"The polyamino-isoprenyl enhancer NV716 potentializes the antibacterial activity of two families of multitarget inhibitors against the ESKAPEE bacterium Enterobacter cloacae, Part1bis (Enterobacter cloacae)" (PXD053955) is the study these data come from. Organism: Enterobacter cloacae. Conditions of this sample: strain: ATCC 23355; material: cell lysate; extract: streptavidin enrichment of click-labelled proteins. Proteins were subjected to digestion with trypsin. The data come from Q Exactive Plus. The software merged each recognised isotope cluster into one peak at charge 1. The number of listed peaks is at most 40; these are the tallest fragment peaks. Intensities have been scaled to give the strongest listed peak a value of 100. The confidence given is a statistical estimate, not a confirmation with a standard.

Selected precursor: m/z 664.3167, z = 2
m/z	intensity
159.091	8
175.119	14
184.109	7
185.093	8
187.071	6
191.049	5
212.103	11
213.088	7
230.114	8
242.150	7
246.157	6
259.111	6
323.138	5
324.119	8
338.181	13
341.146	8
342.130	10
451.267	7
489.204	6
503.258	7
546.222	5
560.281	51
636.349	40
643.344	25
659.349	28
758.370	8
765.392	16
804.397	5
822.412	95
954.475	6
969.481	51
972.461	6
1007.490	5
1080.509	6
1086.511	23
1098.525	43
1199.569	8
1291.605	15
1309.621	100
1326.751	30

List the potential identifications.
QTEFGEGQIYR
Confidence in the match: near certain, 99%
Could also be: none close

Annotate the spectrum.
y1 175.119
int. GE 187.071
b2-H2O 212.103
b2-NH3 213.088
b2 230.114
int. QI 242.150
y2 338.181
b3-H2O 341.146
b3-NH3 342.130
y3 451.267
b4-NH3 489.204
b5-NH3 546.222
y5 636.349
y6 765.392
y7-H2O 804.397
y7 822.412
y8 969.481
y9-H2O 1080.509
y9 1098.525
y10 1199.569

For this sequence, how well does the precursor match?
We calculate m/z 664.3175, so the error is -1.2 ppm.

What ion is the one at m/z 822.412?
Assignment for m/z 822.412: y7, i.e. the last 7 residues (GEGQIYR), charge 1+.

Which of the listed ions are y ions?
y1, y2, y3, y5, y6, y7, y8, y9 and y10.